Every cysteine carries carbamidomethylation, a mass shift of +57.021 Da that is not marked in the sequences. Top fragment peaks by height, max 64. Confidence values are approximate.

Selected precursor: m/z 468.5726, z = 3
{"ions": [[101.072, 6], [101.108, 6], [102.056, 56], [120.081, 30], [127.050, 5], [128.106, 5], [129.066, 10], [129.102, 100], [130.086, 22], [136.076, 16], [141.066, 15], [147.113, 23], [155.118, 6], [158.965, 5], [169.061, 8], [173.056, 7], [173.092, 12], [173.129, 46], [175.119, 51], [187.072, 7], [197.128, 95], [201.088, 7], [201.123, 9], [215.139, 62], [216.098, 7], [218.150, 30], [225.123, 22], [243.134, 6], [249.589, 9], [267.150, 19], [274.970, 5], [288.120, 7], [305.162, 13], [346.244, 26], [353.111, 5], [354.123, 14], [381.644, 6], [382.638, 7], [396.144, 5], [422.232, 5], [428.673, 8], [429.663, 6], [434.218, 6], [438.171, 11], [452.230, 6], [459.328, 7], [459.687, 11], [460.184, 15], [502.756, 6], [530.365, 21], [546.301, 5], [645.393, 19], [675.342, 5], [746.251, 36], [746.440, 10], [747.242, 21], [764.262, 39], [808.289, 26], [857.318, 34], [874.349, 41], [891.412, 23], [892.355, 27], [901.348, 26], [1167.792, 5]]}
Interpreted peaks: {"147.113": "y1 +K", "218.150": "y2 +A", "346.244": "y3 +K", "459.328": "y4 +I", "530.365": "y5 +A", "645.393": "y6 +D", "746.440": "y7 +T", "243.134": "b2 +EL", "874.349": "b8", "129.102": "y1-H2O", "130.086": "y1-NH3", "201.123": "y2-NH3", "422.232": "y8-NH3 2+", "225.123": "b2-H2O", "857.318": "b8-NH3", "102.056": "a1", "215.139": "a2", "288.120": "int TDA", "101.108": "imm K"}
Top hit: ELEGDNTDAIKAK - 99%
PTMs: none; Chemical formula: C58H98N16O24; Monoisotopic mass: 1402.6940 Da; Error: +1.4 ppm; Cleavages seen: 8 of 12; Measured neutral mass: 1402.696 Da

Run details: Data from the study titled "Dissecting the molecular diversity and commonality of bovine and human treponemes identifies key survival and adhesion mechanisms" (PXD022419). Sample details: material: cell pellet. Proteins were digested with trypsin. The instrument was Q Exactive.